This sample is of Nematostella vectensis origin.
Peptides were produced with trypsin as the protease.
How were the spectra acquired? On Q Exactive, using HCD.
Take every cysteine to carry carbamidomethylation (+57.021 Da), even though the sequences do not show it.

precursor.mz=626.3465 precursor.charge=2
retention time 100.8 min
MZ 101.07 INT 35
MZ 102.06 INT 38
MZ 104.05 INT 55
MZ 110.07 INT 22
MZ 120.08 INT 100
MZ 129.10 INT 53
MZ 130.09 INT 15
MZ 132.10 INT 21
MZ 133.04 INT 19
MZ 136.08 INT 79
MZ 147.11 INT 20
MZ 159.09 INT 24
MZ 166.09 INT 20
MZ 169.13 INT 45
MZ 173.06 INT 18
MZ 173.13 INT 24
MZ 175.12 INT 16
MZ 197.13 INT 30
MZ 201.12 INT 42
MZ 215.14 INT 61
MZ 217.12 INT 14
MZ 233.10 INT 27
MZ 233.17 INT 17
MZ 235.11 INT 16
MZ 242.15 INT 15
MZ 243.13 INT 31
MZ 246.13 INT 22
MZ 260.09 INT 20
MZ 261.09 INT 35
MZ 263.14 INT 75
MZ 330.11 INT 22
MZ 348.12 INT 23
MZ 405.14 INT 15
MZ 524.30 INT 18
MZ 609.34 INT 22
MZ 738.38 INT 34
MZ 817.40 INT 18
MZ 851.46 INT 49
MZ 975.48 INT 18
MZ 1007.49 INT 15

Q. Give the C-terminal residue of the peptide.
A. Arginine, symbol R.

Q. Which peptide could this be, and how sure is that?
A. FGPVLETIYGR, 99%

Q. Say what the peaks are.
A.
- 175.12: y(1)
- 609.34: y(5)
- 738.38: y(6)
- 851.46: y(7)
- 524.30: y(9)(2+)
- 102.06: imm(E)
- 120.08: imm(F)
- 136.08: imm(Y)

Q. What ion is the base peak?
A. The peak at m/z 120.08 is the ion imm(F), which here means the immonium ion of phenylalanine.